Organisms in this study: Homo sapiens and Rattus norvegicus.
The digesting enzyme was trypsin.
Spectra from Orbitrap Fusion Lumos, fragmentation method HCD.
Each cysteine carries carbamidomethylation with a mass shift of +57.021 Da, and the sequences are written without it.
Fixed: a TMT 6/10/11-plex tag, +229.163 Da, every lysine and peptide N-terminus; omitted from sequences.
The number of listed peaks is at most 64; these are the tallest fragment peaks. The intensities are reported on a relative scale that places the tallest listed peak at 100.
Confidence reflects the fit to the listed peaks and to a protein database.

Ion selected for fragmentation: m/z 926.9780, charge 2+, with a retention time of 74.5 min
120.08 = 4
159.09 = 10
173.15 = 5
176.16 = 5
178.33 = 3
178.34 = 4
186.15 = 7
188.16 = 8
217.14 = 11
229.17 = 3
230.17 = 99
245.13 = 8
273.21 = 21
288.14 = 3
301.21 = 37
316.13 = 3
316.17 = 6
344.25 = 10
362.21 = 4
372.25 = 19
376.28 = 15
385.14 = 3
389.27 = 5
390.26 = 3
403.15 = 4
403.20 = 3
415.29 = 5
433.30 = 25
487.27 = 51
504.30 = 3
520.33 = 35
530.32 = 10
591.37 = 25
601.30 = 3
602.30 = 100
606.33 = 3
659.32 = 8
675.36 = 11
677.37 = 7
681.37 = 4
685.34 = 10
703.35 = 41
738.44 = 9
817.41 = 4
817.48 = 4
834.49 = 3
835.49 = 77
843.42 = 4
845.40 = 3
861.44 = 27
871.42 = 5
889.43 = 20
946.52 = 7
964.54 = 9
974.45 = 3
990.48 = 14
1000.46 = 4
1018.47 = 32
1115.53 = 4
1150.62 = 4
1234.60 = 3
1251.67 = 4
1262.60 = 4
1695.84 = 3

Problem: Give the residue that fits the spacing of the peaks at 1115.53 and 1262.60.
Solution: The difference is 147.07, which corresponds to phenylalanine (F), residue mass 147.07.

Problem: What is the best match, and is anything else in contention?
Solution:
* AADDTWEPFASGK - 0.99

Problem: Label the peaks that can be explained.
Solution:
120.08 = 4 F immonium
159.09 = 10 W immonium
173.15 = 5 ?
176.16 = 5 ?
178.33 = 3 ?
178.34 = 4 ?
186.15 = 7 ?
188.16 = 8 ?
217.14 = 11 internal-PF-CO
229.17 = 3 ?
230.17 = 99 cleaved tag
245.13 = 8 internal-PF
273.21 = 21 a1
288.14 = 3 internal-TW
301.21 = 37 b1
316.13 = 3 internal-WE
316.17 = 6 internal-PFA
344.25 = 10 a2
362.21 = 4 ?
372.25 = 19 b2
376.28 = 15 y1
385.14 = 3 ?
389.27 = 5 ?
390.26 = 3 ?
403.15 = 4 internal-ADDT
403.20 = 3 internal-PFAS
415.29 = 5 y2-H2O
433.30 = 25 y2
487.27 = 51 b3
504.30 = 3 ?
520.33 = 35 y3
530.32 = 10 ?
591.37 = 25 y4
601.30 = 3 ?
602.30 = 100 b4
606.33 = 3 ?
659.32 = 8 ?
675.36 = 11 a5
677.37 = 7 ?
681.37 = 4 ?
685.34 = 10 b5-H2O
703.35 = 41 b5
738.44 = 9 y5
817.41 = 4 ?
817.48 = 4 y6-H2O
834.49 = 3 ?
835.49 = 77 y6
843.42 = 4 ?
845.40 = 3 ?
861.44 = 27 a6
871.42 = 5 b6-H2O
889.43 = 20 b6
946.52 = 7 y7-H2O
964.54 = 9 y7
974.45 = 3 ?
990.48 = 14 a7
1000.46 = 4 b7-H2O
1018.47 = 32 b7
1115.53 = 4 b8
1150.62 = 4 y8
1234.60 = 3 a9
1251.67 = 4 y9
1262.60 = 4 b9
1695.84 = 3 ?